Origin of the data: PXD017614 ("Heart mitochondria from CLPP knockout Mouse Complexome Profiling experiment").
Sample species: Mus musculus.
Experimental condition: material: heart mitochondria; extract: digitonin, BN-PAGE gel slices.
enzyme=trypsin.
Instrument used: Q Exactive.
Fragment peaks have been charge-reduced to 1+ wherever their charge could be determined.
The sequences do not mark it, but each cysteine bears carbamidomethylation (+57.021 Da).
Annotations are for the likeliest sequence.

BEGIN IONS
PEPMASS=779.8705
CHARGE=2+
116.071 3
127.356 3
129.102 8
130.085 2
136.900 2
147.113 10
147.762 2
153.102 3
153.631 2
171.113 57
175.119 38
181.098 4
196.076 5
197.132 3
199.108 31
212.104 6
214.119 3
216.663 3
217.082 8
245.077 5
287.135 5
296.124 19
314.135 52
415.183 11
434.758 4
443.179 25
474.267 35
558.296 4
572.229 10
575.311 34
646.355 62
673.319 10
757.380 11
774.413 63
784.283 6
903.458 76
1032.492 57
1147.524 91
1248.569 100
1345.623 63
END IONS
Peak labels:
171.11: int GL
175.12: y(1)
181.10: int PT-H2O
199.11: int PT
214.12: b(3)
217.08: int TD
245.08: int DE
287.14: y(2)-NH3
296.12: int PTD-H2O
314.14: int PTD
443.18: int PTDE
474.27: y(4)
558.30: y(5)-NH3
575.31: y(5)
646.36: y(6)
673.32: y(12)++
757.38: y(7)-NH3
774.41: y(7)
903.46: y(8)
1032.49: y(9)
1147.52: y(10)
1248.57: y(11)
1345.62: y(12)
First choice: GGVPTDEEQATGLER (prob. 99%)
Mass error: -0.4 ppm; Cleavages seen: 10 of 14; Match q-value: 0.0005